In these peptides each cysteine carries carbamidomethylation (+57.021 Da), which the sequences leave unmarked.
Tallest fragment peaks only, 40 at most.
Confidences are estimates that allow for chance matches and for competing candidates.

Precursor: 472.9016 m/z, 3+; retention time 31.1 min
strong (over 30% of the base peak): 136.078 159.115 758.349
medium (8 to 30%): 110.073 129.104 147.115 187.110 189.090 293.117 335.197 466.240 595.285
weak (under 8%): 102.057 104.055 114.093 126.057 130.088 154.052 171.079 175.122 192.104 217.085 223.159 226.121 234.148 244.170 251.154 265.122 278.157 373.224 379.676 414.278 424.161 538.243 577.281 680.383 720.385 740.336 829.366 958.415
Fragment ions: 147.115 = y(1) +K, 244.170 = y(2) +P, 720.385 = y(6), 265.122 = b(2) +YT, 130.088 = y(1)-NH3, 104.055 = Imm-M, 110.073 = Imm-H, 136.078 = Imm-Y
Likeliest peptide: YTSAHHPFTMPK
Posterior probability: 0.85
Also possible: none close
Modifications: none
Organism: Carnobacterium maltaromaticum
Stretches of unproven order: Y1-T2, S3-H6, P7-M10

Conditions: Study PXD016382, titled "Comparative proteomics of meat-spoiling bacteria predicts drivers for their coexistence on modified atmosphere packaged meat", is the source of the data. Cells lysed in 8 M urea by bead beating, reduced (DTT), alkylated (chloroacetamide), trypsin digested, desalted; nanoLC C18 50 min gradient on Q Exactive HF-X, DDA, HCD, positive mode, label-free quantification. Sample details: material: bacterial cells; medium: meat simulation medium; time: exponential growth phase. Protease for the digest: trypsin. Spectra were recorded on Q Exactive HF-X using HCD fragmentation.